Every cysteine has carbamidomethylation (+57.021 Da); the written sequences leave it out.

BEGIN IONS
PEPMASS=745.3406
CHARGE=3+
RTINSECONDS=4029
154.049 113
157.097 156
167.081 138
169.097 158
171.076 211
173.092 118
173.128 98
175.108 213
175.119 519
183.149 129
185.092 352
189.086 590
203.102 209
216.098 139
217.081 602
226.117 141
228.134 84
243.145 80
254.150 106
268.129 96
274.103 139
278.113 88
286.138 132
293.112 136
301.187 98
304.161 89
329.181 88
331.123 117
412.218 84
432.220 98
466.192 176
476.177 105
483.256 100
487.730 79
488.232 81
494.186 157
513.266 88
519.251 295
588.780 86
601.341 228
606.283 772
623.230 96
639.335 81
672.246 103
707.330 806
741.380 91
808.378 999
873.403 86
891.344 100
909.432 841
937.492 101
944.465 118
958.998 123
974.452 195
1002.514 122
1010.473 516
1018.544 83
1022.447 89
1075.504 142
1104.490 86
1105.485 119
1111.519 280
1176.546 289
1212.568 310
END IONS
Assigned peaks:
y_7: 808.378
y_8: 909.432
y_6: 707.330
y_5: 606.283
b_2: 217.081
a_2: 189.086
y_1: 175.119
y_9: 1010.473
internal TT-18: 185.092
y_11: 1212.568
y_4: 519.251
y_10: 1111.519
internal TT-28: 175.108
internal TT: 203.102
a_5: 466.192
b_5: 494.186
b_3: 274.103
internal SQ: 216.098
internal YE: 293.112
b_12-18: 1105.485
internal AT: 173.092
b_4: 331.123
b_5-18: 476.177
b_10-18: 891.344
y_3: 432.220
b_6: 623.230
y_2: 304.161
b_11: 1022.447
internal TGGI: 329.181
internal GGY: 278.113
internal GGI: 228.134
Candidates, best first:
1) SEGGYEATGGITTTTTTSSQER (99%)
Theoretical neutral mass: 2232.9982 Da | Precursor error: +0.8 ppm | Share of listed intensity explained: 70% | Protein: 60 kDa neurofilament protein (Q01240) | Protein positions: 476-497 | Measured neutral mass: 2233.000 Da | Order taken from the database: S1-E2, A7-I11

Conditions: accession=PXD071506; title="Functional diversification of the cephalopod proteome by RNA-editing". Species listed for the study: Homo sapiens and Doryteuthis pealeii. The peptides result from digestion with trypsin. MS/MS on Orbitrap Exploris 480, fragmentation by HCD.